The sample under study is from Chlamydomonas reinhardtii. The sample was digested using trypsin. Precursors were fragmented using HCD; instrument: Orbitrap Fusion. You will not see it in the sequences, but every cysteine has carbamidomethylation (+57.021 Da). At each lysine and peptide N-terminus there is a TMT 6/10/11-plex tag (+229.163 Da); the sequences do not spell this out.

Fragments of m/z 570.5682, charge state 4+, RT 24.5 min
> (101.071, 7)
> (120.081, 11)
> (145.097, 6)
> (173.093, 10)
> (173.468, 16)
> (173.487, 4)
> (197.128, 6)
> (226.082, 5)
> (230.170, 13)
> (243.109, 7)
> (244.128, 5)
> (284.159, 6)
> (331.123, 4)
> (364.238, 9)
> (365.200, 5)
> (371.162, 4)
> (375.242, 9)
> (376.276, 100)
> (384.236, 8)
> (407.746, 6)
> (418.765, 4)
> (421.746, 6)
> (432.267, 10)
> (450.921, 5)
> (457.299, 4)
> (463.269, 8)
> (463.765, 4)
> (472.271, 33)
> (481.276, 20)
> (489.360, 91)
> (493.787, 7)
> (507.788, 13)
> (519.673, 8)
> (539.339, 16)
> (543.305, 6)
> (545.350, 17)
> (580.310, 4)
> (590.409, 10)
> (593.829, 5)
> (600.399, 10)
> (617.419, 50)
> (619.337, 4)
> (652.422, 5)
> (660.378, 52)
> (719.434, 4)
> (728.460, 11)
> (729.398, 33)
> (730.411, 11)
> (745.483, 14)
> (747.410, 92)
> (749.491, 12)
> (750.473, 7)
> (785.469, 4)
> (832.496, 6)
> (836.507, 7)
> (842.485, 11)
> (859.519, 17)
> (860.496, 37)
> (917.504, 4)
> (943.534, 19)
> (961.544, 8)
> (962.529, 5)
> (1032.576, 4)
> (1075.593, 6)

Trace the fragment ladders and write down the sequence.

The precursor ion (m/z 570.5682, charge 4+) has a neutral mass of 2278.244 Da.

y ladder, starting at 19.018 for water plus a proton, read from the C-terminus:
y1 376.276: +357.258 = K(+229.16)
y2 489.360: +113.084 = L/I
y3 617.419: +128.059 = Q
y4 745.483: +128.064 = Q
y5 859.519: +114.036 = N
y7 1075.593: +216.074 = a mass that would fit D + T, or E + S
The gap from the last y ion to the whole peptide (MH+) is 1203.66, which corresponds to residues left unassigned

b-ion ladder, read starting at the N-terminus, from a single proton (1.007):
b2 432.267: +431.260 = a mass that would fit A + M, or T + T, after taking off the terminal +229.16
b3 545.350: +113.083 = L/I
b4 660.378: +115.028 = D
b5 747.410: +87.032 = S
b6 860.496: +113.086 = L/I
b7 961.544: +101.048 = T
b8 1032.576: +71.032 = A

The complement of y 1075.593 lies 172.09 from b 1032.576: a mass that would fit A + T

Result: [gap 431.260]LDSLTA[gap 172.09][gap 216.074]NQQLK, incomplete where a mass is shown. Leu and Ile weigh the same, so both are written L.

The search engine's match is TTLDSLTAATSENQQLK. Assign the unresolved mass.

- (+229.16)-TT: calculated 431.258, observed 431.260
- AT: calculated 172.085, observed 172.09
- SE: calculated 216.075, observed 216.074
Its calculated mass is 2278.242 Da, and the precursor gives 2278.244.

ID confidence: high, 99%
What each peak is: immonium Q (101.071); int. TA-28 (145.097); int. TA (173.093); tag ion (230.170); int. NQ (243.109); int. TAA (244.128); int. SEN (331.123); y1 (376.276); y5-17(2+) (421.746); b2 (432.267); y2 (489.360); b3 (545.350); y8-17(2+) (580.310); y3-17 (600.399); y3 (617.419); b4 (660.378); y4-17 (728.460); b5-18 (729.398); y4 (745.483); b5 (747.410); a6 (832.496); b6-18 (842.485); y5 (859.519); b6 (860.496); b7-18 (943.534); b7 (961.544); b8 (1032.576); y7 (1075.593)